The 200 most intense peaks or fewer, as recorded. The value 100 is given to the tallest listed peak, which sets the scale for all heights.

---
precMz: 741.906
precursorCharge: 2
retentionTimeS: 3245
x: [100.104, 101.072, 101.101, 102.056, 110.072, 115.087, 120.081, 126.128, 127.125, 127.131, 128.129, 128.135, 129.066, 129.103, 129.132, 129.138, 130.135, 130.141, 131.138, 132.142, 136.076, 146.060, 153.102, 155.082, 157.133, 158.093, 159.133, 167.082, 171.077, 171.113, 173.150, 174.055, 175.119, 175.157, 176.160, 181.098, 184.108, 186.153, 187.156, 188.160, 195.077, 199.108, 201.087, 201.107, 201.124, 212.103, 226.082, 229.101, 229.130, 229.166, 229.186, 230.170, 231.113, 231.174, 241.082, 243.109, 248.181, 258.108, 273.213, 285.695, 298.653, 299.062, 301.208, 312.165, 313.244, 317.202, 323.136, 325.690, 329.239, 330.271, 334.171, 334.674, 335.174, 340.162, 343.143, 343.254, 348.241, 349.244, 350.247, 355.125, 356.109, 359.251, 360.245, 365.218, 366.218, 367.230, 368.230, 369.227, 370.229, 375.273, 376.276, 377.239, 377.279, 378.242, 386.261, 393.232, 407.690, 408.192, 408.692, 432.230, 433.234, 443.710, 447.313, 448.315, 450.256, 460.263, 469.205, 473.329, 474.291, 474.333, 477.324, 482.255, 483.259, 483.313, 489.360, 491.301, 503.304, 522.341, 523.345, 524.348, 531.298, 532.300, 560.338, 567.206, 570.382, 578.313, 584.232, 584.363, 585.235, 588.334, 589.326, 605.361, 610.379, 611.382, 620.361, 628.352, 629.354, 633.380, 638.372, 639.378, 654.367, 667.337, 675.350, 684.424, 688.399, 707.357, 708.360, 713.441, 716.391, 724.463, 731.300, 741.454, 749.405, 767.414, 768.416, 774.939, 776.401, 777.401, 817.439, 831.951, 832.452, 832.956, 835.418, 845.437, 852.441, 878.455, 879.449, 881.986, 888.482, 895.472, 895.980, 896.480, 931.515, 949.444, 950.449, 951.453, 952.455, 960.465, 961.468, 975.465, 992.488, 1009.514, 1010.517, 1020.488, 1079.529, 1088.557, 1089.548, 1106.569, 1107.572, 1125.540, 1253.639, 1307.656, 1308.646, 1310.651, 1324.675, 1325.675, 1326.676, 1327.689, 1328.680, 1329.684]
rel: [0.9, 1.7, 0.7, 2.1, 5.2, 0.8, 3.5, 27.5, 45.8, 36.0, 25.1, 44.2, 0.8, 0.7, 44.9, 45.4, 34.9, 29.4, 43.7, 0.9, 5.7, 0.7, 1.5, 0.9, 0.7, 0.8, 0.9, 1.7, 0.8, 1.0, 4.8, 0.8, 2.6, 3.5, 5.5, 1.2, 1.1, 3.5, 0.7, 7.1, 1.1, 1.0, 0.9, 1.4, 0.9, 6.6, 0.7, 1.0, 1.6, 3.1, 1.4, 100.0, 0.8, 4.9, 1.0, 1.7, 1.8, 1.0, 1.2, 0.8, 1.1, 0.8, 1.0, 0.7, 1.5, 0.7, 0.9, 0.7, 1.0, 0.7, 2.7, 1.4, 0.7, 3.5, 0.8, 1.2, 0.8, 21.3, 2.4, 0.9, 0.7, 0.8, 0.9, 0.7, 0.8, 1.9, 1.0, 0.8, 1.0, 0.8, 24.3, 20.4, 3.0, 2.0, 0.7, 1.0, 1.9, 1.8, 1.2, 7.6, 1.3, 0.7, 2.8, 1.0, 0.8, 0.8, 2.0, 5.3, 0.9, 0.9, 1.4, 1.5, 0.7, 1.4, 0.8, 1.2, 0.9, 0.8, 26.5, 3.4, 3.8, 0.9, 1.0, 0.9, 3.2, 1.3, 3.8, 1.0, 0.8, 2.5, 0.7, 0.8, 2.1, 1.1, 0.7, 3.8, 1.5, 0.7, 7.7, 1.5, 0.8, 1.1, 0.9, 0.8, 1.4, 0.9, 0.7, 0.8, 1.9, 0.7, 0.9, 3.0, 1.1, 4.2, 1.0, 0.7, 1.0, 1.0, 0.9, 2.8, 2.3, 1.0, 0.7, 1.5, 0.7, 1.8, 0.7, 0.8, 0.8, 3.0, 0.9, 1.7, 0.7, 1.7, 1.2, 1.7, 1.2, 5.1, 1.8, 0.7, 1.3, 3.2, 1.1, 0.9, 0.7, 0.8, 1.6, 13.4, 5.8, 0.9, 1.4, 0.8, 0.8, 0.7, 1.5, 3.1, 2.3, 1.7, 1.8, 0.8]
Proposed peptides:
1. (tmt)-FPNQEDFK(tmt), 0.99
PTMs: a TMT 6/10/11-plex tag on the N-terminus and a TMT 6/10/11-plex tag on K8
Elemental formula: C63[13C]8H105N13[15N]2O19
Cleavages seen: 7 of 7
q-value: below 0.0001
Protein match: 2-methoxy-6-polyprenyl-1,4-benzoquinol methylase, mitochondrial (Coq5, Q9CXI0)
Organism: Mus musculus
Residues whose order the peaks leave open: none
Peak annotations: 376.276 is y1 | 523.345 is y2 | 638.372 is y3 | 767.414 is y4 | 895.472 is y5 | 1009.514 is y6 | 1106.569 is y7 | 377.239 is b1 | 474.291 is b2 | 588.334 is b3 | 716.391 is b4 | 845.437 is b5 | 960.465 is b6 | 359.251 is y1-NH3 | 620.361 is y3-H2O | 749.405 is y4-H2O | 992.488 is y6-NH3 | 1088.557 is y7-H2O | 1089.548 is y7-NH3 | 349.244 is a1 | 560.338 is a3 | 688.399 is a4 | 817.439 is a5 | 340.162 is int(PNQ) | 469.205 is int(PNQE) | 584.232 is int(PNQED) | 731.300 is int(PNQEDF) | 101.072 is imm Q | 102.056 is imm E | 120.081 is imm F | 230.170 is intact tag | 126.128 is tag reporter | 127.125 is tag reporter | 127.131 is tag reporter | 128.129 is tag reporter | 128.135 is tag reporter | 129.132 is tag reporter | 129.138 is tag reporter | 130.135 is tag reporter | 130.141 is tag reporter | 131.138 is tag reporter | 132.142 is tag reporter+i | 231.174 is intact tag+i | 350.247 is a1+i | 377.279 is y1+i | 378.242 is b1+i | 524.348 is y2+i | 585.235 is int(PNQED)+i | 639.378 is y3+i | 768.416 is y4+i | 896.480 is y5+i | 961.468 is b6+i | 1010.517 is y6+i | 1107.572 is y7+i

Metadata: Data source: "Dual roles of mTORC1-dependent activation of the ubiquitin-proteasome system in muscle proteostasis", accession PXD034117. Origin (species): Mus musculus. The sample: material: skeletal muscle. For digestion, trypsin was used. Acquired on Q Exactive HF.